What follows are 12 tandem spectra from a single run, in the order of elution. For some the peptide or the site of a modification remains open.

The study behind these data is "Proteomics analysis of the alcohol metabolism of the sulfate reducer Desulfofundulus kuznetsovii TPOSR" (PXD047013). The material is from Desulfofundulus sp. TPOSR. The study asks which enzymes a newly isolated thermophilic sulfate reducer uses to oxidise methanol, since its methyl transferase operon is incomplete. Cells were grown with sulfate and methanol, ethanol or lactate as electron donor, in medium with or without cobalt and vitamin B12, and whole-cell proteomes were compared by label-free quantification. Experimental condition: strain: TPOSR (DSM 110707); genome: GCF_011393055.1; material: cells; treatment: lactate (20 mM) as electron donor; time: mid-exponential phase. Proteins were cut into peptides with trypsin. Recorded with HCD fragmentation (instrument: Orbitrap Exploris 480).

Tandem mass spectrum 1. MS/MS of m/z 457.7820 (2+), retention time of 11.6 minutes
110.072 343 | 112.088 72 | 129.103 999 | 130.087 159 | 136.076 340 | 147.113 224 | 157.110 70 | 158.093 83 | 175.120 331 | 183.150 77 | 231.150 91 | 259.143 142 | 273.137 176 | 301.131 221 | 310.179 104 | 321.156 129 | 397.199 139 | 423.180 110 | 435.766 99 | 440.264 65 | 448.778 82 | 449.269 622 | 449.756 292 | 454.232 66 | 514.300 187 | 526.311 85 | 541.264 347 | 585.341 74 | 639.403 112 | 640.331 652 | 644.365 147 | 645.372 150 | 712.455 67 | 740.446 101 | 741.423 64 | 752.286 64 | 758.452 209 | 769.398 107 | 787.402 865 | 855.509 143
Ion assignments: 175.120 -> y1; 645.372 -> y6; 758.452 -> y7; 526.311 -> b5; 639.403 -> b6; 740.446 -> b7; 157.110 -> y1-H2O; 158.093 -> y1-NH3; 259.143 -> y2-NH3; 741.423 -> y7-NH3; 712.455 -> a7; 448.778 -> parent-H2O^2; 449.269 -> parent-NH3^2; 112.088 -> imm. R-NH3
Likeliest peptide: RLAQGLTR
Confidence: 0.99
Chemical formula: C38H71N15O11; Precursor error: +4.0 ppm; Intensity explained: 26%; Protein: Acetyltransferase (SAMN02745219_01243, A0A1M6ELP2); Residues: 592-599; Peptide ends: one end was not made by the enzyme

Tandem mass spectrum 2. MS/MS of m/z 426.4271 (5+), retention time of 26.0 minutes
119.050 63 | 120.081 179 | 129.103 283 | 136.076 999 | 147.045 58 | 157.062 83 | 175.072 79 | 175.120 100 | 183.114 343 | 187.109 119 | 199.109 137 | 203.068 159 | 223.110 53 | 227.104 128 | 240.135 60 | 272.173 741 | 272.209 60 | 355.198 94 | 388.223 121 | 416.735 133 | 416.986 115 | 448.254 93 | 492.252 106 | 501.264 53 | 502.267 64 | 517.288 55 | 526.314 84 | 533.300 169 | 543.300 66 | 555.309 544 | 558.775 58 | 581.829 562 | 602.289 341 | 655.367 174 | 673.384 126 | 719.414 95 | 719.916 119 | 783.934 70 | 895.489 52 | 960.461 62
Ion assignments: nothing assigned
Likeliest peptide: no peptide assigned

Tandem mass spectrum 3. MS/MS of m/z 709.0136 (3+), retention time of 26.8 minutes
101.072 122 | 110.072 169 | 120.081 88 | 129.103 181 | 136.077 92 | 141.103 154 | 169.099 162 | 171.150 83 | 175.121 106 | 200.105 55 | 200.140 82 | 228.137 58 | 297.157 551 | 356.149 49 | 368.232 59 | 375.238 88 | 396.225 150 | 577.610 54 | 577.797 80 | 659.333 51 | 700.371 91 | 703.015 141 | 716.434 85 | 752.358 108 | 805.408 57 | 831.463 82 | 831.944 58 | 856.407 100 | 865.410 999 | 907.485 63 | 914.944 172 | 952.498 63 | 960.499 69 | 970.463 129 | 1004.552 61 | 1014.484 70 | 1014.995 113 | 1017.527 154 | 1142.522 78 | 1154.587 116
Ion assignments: 175.121 -> y1; 375.238 -> y3; 716.434 -> y6; 831.463 -> y7; 960.499 -> y8; 1017.527 -> y9; 1154.587 -> y10; 577.797 -> y10^2; 659.333 -> y11^2; 752.358 -> y13^2; 865.410 -> y15^2; 914.944 -> y16^2; 1014.484 -> y18^2; 169.099 -> b2; 297.157 -> b3; 396.225 -> b4; 856.407 -> y15-H2O^2; 970.463 -> y17-NH3^2; 141.103 -> a2; 368.232 -> a4; 703.015 -> parent-H2O^3; 200.105 -> internal AQ; 200.140 -> internal QV-CO; 228.137 -> internal QV; 356.149 -> internal PEE; 101.072 -> imm. Q; 110.072 -> imm. H; 136.077 -> imm. Y; 1014.995 -> y18^2 isotope
Likeliest peptide: PAQVPEEGYHGEDIIDTVR
Confidence: 0.99
Chemical formula: C92H141N25O33; Precursor error: +3.1 ppm; Intensity explained: 83%; Protein: Arginine--tRNA ligase (argS, A0A1M6KBN1); Residues: 198-216; Peptide ends: one end was not made by the enzyme

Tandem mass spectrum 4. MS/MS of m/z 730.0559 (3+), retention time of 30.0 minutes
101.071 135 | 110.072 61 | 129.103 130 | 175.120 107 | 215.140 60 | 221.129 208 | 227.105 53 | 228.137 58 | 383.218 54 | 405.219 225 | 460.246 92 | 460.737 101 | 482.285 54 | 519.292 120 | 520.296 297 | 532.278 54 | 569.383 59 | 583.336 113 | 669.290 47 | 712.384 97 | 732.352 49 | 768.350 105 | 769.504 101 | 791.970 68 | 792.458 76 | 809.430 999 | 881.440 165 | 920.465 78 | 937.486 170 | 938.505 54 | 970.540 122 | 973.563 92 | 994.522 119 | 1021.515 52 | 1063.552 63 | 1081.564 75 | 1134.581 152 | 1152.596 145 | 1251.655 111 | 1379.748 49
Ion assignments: 175.120 -> y1; 383.218 -> y3; 482.285 -> y4; 583.336 -> y5; 712.384 -> y6; 809.430 -> y7; 405.219 -> y7^2; 937.486 -> y8; 215.140 -> b2; 669.290 -> b6; 768.350 -> b7; 881.440 -> b8; 994.522 -> b9; 1081.564 -> b10; 1152.596 -> b11; 1251.655 -> b12; 1379.748 -> b13; 920.465 -> y8-NH3; 460.246 -> y8-H2O^2; 460.737 -> y8-NH3^2; 1063.552 -> b10-H2O; 532.278 -> b10-H2O^2; 1134.581 -> b11-H2O; 227.105 -> internal PE; 228.137 -> internal VQ; 101.071 -> imm. Q; 110.072 -> imm. H
Likeliest peptide: ITDSDHVILSAVQPETVAHR
Confidence: 0.99
Chemical formula: C94H154N28O32; Precursor error: +8.0 ppm; Intensity explained: 71%; Peptide ends: one end was not made by the enzyme

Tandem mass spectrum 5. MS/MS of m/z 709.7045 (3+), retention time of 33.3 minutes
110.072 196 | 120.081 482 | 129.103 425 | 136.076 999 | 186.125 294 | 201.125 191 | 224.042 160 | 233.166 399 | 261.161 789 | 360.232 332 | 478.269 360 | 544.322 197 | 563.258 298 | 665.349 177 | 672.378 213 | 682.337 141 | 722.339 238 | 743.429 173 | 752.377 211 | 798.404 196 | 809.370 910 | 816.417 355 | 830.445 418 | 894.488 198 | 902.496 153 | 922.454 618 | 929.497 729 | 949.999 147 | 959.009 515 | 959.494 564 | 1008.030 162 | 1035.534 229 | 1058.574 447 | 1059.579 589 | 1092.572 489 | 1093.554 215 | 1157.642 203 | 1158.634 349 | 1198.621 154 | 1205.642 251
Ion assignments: 478.269 -> y4; 722.339 -> y6; 809.370 -> y7; 922.454 -> y8; 1035.534 -> y9; 1198.621 -> y10; 186.125 -> b2; 816.417 -> b8; 929.497 -> b9; 1092.572 -> b10; 1205.642 -> b11; 129.103 -> y1-H2O; 201.125 -> y2-NH3; 798.404 -> b8-H2O; 752.377 -> b14-NH3^2; 136.076 -> imm. Y
Likeliest peptide: KGQ[Deamidated]ELGTTIYLISDEPYAK
Confidence: 0.80

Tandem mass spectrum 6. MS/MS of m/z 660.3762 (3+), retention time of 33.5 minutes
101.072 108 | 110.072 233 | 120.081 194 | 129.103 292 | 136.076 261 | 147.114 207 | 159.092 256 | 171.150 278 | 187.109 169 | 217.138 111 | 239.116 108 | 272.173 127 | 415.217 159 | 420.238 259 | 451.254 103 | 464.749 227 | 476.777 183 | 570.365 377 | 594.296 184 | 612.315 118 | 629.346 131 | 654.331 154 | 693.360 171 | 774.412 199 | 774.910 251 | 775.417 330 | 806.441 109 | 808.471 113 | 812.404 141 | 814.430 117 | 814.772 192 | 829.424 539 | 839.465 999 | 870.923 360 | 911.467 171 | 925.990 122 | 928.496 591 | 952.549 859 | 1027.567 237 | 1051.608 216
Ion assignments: 147.114 -> y1; 570.365 -> y5; 839.465 -> y8; 420.238 -> y8^2; 952.549 -> y9; 476.777 -> y9^2; 1051.608 -> y10; 629.346 -> b5; 829.424 -> b7; 415.217 -> b7^2; 928.496 -> b8; 464.749 -> b8^2; 1027.567 -> b9; 129.103 -> y1-H2O; 612.315 -> b5-NH3; 812.404 -> b7-NH3; 911.467 -> b8-NH3; 159.092 -> imm. W
Likeliest peptide: WTNKVAEVVLGT[Dehydrated]EPNIVK
Confidence: 0.25
Other contenders: WTNKVAEVVLGTE[Dehydrated]PNIVK - 0.15

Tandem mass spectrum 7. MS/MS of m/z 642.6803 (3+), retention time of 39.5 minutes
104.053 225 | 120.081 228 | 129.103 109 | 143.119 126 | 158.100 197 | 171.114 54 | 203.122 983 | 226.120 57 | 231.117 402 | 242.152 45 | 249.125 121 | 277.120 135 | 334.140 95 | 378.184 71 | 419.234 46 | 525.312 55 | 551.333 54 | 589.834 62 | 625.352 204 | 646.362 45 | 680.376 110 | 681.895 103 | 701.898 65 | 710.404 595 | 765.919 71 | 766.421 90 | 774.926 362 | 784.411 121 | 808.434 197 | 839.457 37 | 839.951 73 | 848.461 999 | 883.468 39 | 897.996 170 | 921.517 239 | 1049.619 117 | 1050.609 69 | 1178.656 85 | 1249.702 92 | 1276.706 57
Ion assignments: 551.333 -> y4; 680.376 -> y5; 808.434 -> y6; 921.517 -> y7; 646.362 -> y10^2; 774.926 -> y13^2; 848.461 -> y14^2; 897.996 -> y15^2; 231.117 -> b2; 378.184 -> b3; 129.103 -> y1-H2O; 765.919 -> y13-H2O^2; 766.421 -> y13-NH3^2; 839.457 -> y14-H2O^2; 839.951 -> y14-NH3^2; 203.122 -> a2; 143.119 -> internal GL-CO; 171.114 -> internal GL; 242.152 -> internal LQ; 249.125 -> internal TF; 104.053 -> imm. M; 120.081 -> imm. F
Likeliest peptide: MVFSGLAE[Methyl]RLQETFRK
Confidence: 0.50
Other contenders: MVFSGLAER[Methyl]LQETFRK - 0.40
Protein: Signal recognition particle protein (ffh, A0A6N7IRU8); Residues: 1-16

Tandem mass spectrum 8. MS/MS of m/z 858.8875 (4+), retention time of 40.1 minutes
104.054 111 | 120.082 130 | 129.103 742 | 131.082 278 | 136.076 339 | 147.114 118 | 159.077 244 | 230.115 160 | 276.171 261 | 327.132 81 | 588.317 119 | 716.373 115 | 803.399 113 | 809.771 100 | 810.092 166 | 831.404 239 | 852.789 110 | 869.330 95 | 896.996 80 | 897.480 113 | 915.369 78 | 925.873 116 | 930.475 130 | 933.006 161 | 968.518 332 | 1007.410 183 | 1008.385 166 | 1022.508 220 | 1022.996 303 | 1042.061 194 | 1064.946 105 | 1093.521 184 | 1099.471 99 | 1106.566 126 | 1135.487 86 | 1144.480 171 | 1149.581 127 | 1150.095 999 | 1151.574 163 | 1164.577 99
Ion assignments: 147.114 -> y1; 588.317 -> y5; 716.373 -> y6; 831.404 -> y7; 930.475 -> y8; 1164.577 -> y10; 1022.508 -> y18^2; 159.077 -> b2; 230.115 -> b3; 1144.480 -> b11; 869.330 -> b16^2; 925.873 -> b17^2; 1007.410 -> b18^2; 1099.471 -> b20^2; 129.103 -> y1-H2O; 131.082 -> a2; 104.054 -> imm. M; 136.076 -> imm. Y
Likeliest peptide: SAAANAEHNYDMNPDNLYIAAAYVDQGPTWK and a sodium ion in place of a proton (+21.982 Da), position not fixed by the fragments
Confidence: 0.90
Protein: Large ribosomal subunit protein uL22 (rplV, A0A1M6G8B6); Residues: 53-83

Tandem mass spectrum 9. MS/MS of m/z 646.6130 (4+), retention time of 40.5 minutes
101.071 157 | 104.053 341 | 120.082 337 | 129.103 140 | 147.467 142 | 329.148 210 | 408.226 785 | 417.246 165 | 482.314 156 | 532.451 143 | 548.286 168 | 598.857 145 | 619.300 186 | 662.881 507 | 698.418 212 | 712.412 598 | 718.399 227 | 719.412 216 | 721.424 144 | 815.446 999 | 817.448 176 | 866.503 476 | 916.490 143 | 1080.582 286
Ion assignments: 417.246 -> y4; 548.286 -> y5; 815.446 -> y8; 408.226 -> y8^2; 916.490 -> y9; 662.881 -> b12^2; 712.412 -> b13^2; 129.103 -> y1-H2O; 101.071 -> imm. Q; 104.053 -> imm. M
Likeliest peptide: KVEKLD[Methyl]EIVQAGVMLTPGLMVNGK
Confidence: 0.15
Other contenders: KVE[Methyl]KLDEIVQAGVMLTPGLMVNGK - 0.05; KVEKLDE[Methyl]IVQAGVMLTPGLMVNGK - 0.05

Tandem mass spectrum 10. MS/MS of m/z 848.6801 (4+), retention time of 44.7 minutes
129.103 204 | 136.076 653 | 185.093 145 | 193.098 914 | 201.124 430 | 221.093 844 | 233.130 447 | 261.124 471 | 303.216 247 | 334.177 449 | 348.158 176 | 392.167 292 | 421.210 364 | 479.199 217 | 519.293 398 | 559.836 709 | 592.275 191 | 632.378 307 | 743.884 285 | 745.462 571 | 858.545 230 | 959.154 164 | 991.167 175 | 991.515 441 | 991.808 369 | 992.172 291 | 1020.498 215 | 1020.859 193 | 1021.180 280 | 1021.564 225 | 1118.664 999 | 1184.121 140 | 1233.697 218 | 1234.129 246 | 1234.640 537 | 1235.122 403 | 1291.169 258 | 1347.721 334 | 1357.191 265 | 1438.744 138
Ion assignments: nothing assigned
Likeliest peptide: unidentified

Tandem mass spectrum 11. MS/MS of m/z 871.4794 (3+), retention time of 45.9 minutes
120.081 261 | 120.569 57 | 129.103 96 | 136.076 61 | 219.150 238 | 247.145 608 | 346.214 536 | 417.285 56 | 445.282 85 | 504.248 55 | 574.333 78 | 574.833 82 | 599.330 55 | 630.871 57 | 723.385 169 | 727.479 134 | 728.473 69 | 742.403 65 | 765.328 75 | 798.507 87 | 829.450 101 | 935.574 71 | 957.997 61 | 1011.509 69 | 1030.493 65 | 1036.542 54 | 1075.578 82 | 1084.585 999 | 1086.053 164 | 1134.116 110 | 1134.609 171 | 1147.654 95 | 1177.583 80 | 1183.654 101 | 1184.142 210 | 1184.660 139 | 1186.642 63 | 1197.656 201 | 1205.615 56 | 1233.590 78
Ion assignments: 727.479 -> y7; 798.507 -> y8; 935.574 -> y9; 1147.654 -> y11; 574.333 -> y11^2; 630.871 -> y12^2; 957.997 -> y18^2; 1084.585 -> y21^2; 1134.116 -> y22^2; 1183.654 -> y23^2; 247.145 -> b2; 346.214 -> b3; 445.282 -> b4; 1205.615 -> b12; 129.103 -> y1-H2O; 1075.578 -> y21-H2O^2; 219.150 -> a2; 417.285 -> a4; 120.081 -> imm. F; 574.833 -> y11^2 isotope; 1134.609 -> y22^2 isotope
Likeliest peptide: FVVVPGVEGELGFLPDHAPLVSALK, carrying a sodium ion in place of a proton (+21.982 Da) at an undetermined site
Confidence: 0.40

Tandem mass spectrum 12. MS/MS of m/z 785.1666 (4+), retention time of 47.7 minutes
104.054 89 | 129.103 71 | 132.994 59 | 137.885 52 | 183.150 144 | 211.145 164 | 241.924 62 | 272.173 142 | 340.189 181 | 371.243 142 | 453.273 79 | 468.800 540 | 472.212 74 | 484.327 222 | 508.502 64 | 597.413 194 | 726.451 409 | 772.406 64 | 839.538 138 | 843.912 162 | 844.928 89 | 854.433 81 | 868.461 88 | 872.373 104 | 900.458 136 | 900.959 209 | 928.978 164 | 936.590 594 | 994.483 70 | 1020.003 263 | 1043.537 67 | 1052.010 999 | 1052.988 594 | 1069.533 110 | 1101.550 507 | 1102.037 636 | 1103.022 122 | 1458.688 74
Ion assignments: 272.173 -> y2; 371.243 -> y3; 484.327 -> y4; 597.413 -> y5; 726.451 -> y6; 839.538 -> y7; 936.590 -> y8; 468.800 -> y8^2; 872.373 -> b8; 472.212 -> b9^2; 1458.688 -> b13; 843.912 -> b15^2; 900.458 -> b16^2; 928.978 -> b17^2; 994.483 -> b18^2; 1052.010 -> b19^2; 1101.550 -> b20^2; 183.150 -> internal PL-CO; 211.145 -> internal PL; 340.189 -> internal PLE; 453.273 -> internal PLEL; 104.054 -> imm. M; 900.959 -> b16^2 isotope
Likeliest peptide: GAERVDDD[Methyl]AVLM[Oxidation]REVLGMDVPLELIVPR
Confidence: 0.25
Other contenders: GAERVD[Methyl]DDAVLM[Oxidation]REVLGMDVPLELIVPR - 0.25; GAERVDD[Methyl]DAVLM[Oxidation]REVLGMDVPLELIVPR - 0.25; GAE[Methyl]RVDDDAVLM[Oxidation]REVLGMDVPLELIVPR - 0.10